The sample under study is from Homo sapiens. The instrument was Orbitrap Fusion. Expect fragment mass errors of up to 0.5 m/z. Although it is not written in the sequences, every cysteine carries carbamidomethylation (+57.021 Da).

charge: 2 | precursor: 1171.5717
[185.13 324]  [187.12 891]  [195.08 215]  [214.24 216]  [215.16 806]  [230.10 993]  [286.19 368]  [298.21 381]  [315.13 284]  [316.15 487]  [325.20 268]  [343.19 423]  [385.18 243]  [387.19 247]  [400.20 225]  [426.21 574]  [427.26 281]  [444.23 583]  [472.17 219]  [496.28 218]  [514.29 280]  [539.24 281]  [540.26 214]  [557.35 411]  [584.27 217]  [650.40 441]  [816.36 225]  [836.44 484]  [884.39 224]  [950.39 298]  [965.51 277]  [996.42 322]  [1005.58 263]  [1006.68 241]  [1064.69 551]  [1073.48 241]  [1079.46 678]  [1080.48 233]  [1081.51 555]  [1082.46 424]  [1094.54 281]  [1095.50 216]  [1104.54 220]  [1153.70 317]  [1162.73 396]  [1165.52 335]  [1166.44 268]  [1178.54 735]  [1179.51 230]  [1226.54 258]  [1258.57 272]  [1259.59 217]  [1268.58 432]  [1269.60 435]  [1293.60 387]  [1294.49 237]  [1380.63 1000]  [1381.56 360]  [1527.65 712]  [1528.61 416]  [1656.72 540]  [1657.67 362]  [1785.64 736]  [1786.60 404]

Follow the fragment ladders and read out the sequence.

With a charge of 2+, the precursor at m/z 1171.5717 amounts to 2341.129 Da as a neutral molecule.

For the y series, read from the C-terminus and start from water plus a proton (19.018):
y ion 286.19: +267.17 = a stretch of undetermined residues
y ion 385.18: +98.99 = V
y ion 514.29: +129.11 = E
y ion 650.40: +136.11 = a stretch of undetermined residues
y ion 836.44: +186.04 = tentatively W, or A + D, or E + G, or S + V, order unknown
y ion 965.51: +129.07 = E
y ion 1079.46: +113.95 = N
y ion 1178.54: +99.08 = V
y ion 1293.60: +115.06 = D
y ion 1380.63: +87.03 = S
y ion 1527.65: +147.02 = F
y ion 1656.72: +129.07 = E
y ion 1785.64: +128.92 = E
From the final y ion to the whole peptide (MH+): 556.50 = a stretch of undetermined residues

b ions: N-terminus first, starting mass one proton (1.007):
b2 215.16: +214.15 = tentatively D + V, or L/I + T, order unknown
b3 316.15: +100.99 = T
b4 444.23: +128.08 = K/Q
b5 557.35: +113.12 = L/I

These singly charged ions give only part of the sequence: [214.15]T(K/Q)LEEFSDVNE[186.04][136.11]EV[267.17]. I and L are not distinguished.

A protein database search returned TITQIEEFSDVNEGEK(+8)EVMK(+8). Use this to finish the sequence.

214.15 Da is TI, whose residues add up to 214.132.
186.04 Da is GE, whose residues add up to 186.064.
136.11 Da is K(+8), whose residues add up to 136.109.
267.17 Da is MK(+8), whose residues add up to 267.150.
Its calculated mass is 2341.133 Da, and the precursor gives 2341.129.

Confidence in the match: 99%
Fragment ions: 286.19 = y2 | 385.18 = y3 | 514.29 = y4 | 650.40 = y5 | 836.44 = y7 | 965.51 = y8 | 1079.46 = y9 | 1178.54 = y10 | 1293.60 = y11 | 1380.63 = y12 | 1527.65 = y13 | 1656.72 = y14 | 1785.64 = y15 | 950.39 = y16^2+ | 1064.69 = y18^2+ | 215.16 = b2 | 316.15 = b3 | 444.23 = b4 | 557.35 = b5 | 1094.54 = b19^2+ | 496.28 = y4-H2O | 884.39 = y15-H2O^2+ | 298.21 = b3-H2O | 426.21 = b4-H2O | 539.24 = b5-H2O | 187.12 = a2 | 1162.73 = precursor-H2O^2+ | 1080.48 = y9 M+1 | 1179.51 = y10 M+1 | 1294.49 = y11 M+1 | 1381.56 = y12 M+1 | 1528.61 = y13 M+1 | 1657.67 = y14 M+1 | 1786.60 = y15 M+1